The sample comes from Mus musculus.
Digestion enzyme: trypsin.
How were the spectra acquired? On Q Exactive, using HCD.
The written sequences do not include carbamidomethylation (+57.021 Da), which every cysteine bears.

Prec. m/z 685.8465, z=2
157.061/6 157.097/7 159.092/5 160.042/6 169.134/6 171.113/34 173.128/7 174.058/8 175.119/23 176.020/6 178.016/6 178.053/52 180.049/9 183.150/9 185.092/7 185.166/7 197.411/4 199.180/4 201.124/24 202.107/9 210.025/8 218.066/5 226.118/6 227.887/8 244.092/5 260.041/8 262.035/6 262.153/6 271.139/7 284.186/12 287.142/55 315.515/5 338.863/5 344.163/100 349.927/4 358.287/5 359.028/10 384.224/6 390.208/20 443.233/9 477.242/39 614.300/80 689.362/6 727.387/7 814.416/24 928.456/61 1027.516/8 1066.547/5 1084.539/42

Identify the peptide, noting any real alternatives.
1) (ac)-MIGVNSIHSSAGR (confidence 0.99)

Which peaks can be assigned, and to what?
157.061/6 [n/a] 157.097/7 [int(GV)] 159.092/5 [n/a] 160.042/6 [n/a] 169.134/6 [n/a] 171.113/34 [int(IG)] 173.128/7 [int(SI-CO)] 174.058/8 [b1] 175.119/23 [y1] 176.020/6 [n/a] 178.016/6 [n/a] 178.053/52 [n/a] 180.049/9 [n/a] 183.150/9 [n/a] 185.092/7 [n/a] 185.166/7 [n/a] 197.411/4 [n/a] 199.180/4 [n/a] 201.124/24 [int(SI)] 202.107/9 [n/a] 210.025/8 [n/a] 218.066/5 [n/a] 226.118/6 [n/a] 227.887/8 [n/a] 244.092/5 [n/a] 260.041/8 [n/a] 262.035/6 [n/a] 262.153/6 [n/a] 271.139/7 [int(GVN)] 284.186/12 [n/a] 287.142/55 [b2] 315.515/5 [n/a] 338.863/5 [n/a] 344.163/100 [b3] 349.927/4 [n/a] 358.287/5 [n/a] 359.028/10 [n/a] 384.224/6 [int(IGVN)] 390.208/20 [y4] 443.233/9 [b4] 477.242/39 [y5] 614.300/80 [y6] 689.362/6 [n/a] 727.387/7 [y7] 814.416/24 [y8] 928.456/61 [y9] 1027.516/8 [y10] 1066.547/5 [y11-H2O] 1084.539/42 [y11]

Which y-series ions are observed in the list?
y1, y4, y5, y6, y7, y8, y9, y10 and y11.

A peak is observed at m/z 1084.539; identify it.
m/z 1084.539 represents y11, namely the last 11 residues (GVNSIHSSAGR), charge 1+.

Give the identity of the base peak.
mz=344.163; ion=b3; description=the first 3 residues (MIG), charge 1+